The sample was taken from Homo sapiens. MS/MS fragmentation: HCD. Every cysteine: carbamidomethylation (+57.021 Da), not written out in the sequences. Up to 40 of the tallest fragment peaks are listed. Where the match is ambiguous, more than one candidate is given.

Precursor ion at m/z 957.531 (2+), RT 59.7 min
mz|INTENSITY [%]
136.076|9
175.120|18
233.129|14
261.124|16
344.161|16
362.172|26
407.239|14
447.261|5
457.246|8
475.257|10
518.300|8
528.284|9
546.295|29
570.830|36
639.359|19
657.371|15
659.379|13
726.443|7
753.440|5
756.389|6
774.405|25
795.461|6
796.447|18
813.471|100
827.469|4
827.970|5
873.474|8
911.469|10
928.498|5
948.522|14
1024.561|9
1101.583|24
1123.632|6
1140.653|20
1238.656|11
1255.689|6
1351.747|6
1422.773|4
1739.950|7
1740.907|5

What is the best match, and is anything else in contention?
PYTLAIDVLDSPQAVRR (very high)

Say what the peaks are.
136.076 [Imm-Y], 175.120 [y1], 233.129 [a2], 261.124 [b2], 344.161 [b3-H2O], 362.172 [b3], 447.261 [a4], 457.246 [b4-H2O], 475.257 [b4], 518.300 [a5], 528.284 [b5-H2O], 546.295 [b5], 570.830 [y10 2+], 659.379 [b6], 726.443 [y6], 756.389 [b7-H2O], 774.405 [b7], 795.461 [y7-H2O], 796.447 [y7-NH3], 813.471 [y7], 827.469 [y15 2+], 827.970 [y15 2+ isotope], 873.474 [b8], 911.469 [y8-NH3], 928.498 [y8], 948.522 [p-H2O 2+], 1024.561 [y9-NH3], 1101.583 [b10], 1123.632 [y10-NH3], 1140.653 [y10], 1238.656 [y11-NH3], 1255.689 [y11], 1351.747 [y12-NH3], 1422.773 [y13-NH3], 1739.950 [b16]